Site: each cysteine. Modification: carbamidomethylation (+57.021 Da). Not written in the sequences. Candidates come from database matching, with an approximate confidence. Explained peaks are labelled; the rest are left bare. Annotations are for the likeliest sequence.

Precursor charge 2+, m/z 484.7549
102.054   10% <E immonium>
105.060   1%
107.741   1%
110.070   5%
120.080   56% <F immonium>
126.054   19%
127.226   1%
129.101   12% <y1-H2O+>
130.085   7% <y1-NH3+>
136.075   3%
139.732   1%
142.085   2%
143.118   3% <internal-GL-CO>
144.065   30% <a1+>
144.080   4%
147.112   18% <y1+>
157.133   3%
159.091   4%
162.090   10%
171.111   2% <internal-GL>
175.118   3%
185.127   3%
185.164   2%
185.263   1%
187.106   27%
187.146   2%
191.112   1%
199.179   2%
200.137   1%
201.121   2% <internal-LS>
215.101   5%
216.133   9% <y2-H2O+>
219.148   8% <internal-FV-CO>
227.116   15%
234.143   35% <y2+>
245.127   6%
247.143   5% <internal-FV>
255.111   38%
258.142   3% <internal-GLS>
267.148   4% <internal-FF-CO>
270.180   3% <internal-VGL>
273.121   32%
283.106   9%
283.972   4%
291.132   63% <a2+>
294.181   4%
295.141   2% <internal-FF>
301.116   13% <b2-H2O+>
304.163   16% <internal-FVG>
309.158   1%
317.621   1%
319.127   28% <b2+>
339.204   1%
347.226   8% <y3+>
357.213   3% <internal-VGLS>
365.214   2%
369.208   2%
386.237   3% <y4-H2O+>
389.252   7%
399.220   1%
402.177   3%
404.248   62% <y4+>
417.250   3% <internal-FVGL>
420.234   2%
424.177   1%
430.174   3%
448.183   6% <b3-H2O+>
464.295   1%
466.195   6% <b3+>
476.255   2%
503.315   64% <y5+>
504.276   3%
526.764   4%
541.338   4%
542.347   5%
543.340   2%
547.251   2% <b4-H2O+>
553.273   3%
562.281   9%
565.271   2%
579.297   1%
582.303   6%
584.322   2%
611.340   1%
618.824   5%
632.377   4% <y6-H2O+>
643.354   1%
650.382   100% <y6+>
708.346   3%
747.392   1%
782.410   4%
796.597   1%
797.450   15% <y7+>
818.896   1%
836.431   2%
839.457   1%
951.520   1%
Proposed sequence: (ac)-EFFVGLSK [almost certain]
Chemical formula: C47H69N9O13; Monoisotopic mass: 967.5015 Da; Mass error: -6.4 ppm; Matched intensity: 67%; Order not shown by the fragments: none

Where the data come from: The sample derives from Homo sapiens. The sample was digested using trypsin. Fragmented by HCD.